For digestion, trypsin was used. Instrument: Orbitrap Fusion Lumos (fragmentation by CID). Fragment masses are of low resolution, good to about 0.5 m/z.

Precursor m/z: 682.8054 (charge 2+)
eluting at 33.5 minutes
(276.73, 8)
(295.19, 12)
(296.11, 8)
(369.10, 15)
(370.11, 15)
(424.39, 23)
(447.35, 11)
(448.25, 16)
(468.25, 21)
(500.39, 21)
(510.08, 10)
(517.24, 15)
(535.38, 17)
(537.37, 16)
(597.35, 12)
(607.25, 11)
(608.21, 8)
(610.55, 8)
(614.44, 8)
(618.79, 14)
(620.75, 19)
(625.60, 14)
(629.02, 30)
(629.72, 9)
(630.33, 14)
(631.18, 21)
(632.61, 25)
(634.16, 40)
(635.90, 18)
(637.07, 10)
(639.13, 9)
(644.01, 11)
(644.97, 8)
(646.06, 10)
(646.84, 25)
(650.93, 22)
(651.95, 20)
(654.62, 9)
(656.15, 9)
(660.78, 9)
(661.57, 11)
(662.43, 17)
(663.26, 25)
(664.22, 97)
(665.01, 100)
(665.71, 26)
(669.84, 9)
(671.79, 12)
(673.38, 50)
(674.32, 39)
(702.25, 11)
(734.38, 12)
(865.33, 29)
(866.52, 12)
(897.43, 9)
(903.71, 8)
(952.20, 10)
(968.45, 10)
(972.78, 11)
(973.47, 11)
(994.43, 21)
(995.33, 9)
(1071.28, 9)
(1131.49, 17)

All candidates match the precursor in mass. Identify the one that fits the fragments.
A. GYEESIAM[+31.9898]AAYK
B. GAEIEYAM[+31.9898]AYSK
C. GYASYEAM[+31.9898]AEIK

B, sequence GAEIEYAM[+31.9898]AYSK.

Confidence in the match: fairly confident, 90%
Fragment assignments: 468.25 y(4); 618.79 y(10)^2; 631.18 y(5); 663.26 b(6); 673.38 precursor-18^2; 702.25 y(6); 734.38 b(7); 865.33 y(7); 866.52 y(7) 13C; 897.43 b(8); 968.45 b(9); 994.43 y(8); 995.33 y(8) 13C; 1131.49 b(10)